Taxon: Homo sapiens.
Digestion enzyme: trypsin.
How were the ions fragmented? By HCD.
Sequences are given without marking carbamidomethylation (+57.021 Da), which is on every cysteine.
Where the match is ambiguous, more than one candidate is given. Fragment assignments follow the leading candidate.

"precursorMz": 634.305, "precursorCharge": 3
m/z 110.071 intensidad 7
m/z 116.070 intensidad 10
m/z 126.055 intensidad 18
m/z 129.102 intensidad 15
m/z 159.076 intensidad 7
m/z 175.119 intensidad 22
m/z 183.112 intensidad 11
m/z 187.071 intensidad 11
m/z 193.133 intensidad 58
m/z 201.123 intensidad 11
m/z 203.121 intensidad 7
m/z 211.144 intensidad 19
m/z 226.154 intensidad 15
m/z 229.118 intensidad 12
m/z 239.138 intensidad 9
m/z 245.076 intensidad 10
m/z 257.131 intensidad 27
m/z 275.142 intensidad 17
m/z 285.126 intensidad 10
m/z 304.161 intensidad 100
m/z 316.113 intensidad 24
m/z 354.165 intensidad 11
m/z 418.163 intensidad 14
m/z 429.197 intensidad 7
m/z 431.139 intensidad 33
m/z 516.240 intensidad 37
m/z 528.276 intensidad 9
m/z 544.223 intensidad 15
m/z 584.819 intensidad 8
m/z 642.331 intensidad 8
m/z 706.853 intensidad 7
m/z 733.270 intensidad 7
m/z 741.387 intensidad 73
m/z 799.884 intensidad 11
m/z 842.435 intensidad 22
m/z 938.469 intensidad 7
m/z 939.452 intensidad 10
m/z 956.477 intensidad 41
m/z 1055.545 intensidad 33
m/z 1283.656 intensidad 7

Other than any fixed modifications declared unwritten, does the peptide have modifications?
Yes. Present: acetylation on the N-terminus and oxidation on M1.

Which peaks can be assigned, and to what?
y1 = 175.119, y2 = 304.161, y4 = 516.240, y6 = 741.387, y7 = 842.435, y8 = 956.477, y9 = 1055.545, y9^2+ = 528.276, y10^2+ = 584.819, y11 = 1283.656, y11^2+ = 642.331, y12^2+ = 706.853, y14^2+ = 799.884, b3 = 418.163, b6 = 733.270, y8-H2O = 938.469, y8-NH3 = 939.452, b2-CH4SO = 239.138, b2-H2O = 285.126, b3-CH4SO = 354.165, a2 = 275.142, int DA-CO = 159.076, int DA = 187.071, int LD-CO = 201.123, int PK = 226.154, int LD = 229.118, int ED = 245.076, int DAE = 316.113, int LDAE = 429.197, int DAED = 431.139

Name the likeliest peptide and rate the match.
[+42.0106]-M[+15.9949]LDAEDIVNTPKPDER - 99%

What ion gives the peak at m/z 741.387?
m/z 741.387 is labelled y6, which refers to the last 6 residues (PKPDER), charge 1+.